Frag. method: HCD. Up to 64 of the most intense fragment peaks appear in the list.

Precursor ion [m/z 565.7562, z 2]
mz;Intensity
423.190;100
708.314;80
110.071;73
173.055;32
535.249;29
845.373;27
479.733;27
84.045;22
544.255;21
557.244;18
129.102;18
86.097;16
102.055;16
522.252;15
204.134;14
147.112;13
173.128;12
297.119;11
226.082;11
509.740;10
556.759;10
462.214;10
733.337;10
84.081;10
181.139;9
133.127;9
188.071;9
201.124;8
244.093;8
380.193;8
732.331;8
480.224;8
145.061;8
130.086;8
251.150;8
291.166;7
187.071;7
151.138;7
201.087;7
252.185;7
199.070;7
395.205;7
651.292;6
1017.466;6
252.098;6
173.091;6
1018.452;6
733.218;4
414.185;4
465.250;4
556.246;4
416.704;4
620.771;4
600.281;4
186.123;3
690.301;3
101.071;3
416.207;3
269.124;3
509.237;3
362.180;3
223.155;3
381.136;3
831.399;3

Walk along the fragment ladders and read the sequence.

With m/z 565.7562 and charge 2+, the precursor has a neutral mass of 1129.498 Da.

y ladder from the C-terminus, baseline water + proton = 19.018:
y1 147.112: +128.094 = K
y2 204.134: +57.022 = G
y3 291.166: +87.032 = S
y? 522.252: +231.086 = tentatively A + C(+57.02), order unknown
y? 651.292: +129.040 = E
y? 708.314: +57.022 = G
y? 845.373: +137.059 = H
Beyond the last y ion, up to the whole peptide (MH+): 285.13 = tentatively E + R, or V + W, order unknown

b ladder as read from the N-terminus, with a proton (1.007) as the base:
b? 173.055: +172.048 = tentatively D + G, order unknown
b? 480.224: +307.169 = a gap, not read here

The complement of y 845.373 lies 113.08 from b 173.055: L/I

Together the steps give <172.048>LHGE<231.086>SGK, with each open stretch written as its mass. L is written for L/I.

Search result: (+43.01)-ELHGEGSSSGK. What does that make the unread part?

(+43.01)-E accounts for the 172.048 gap (calc. 172.048).
GSS accounts for the 231.086 gap (calc. 231.086).
The whole peptide comes to 1129.500 Da, against 1129.498 measured.

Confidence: 99%
Identified fragments: Imm-E-H2O (84.045) | Imm-K-NH3 (84.081) | Imm-L/I (86.097) | Imm-E (102.055) | Imm-H (110.071) | y1-H2O (129.102) | y1-NH3 (130.086) | a1 (145.061) | y1 (147.112) | b1 (173.055) | y2-H2O (186.123) | internal GE (187.071) | y2 (204.134) | internal LH-CO (223.155) | internal GEG-H2O (226.082) | internal GEG (244.093) | internal LH (251.150) | y3 (291.166) | a3 (395.205) | y9-H2O(2+) (414.185) | b4-H2O (462.214) | y10(2+) (479.733) | b4 (480.224) | y6 (522.252) | prec-NH3(2+) (557.244) | y7 (651.292) | y8-H2O (690.301) | y8 (708.314) | y9 (845.373)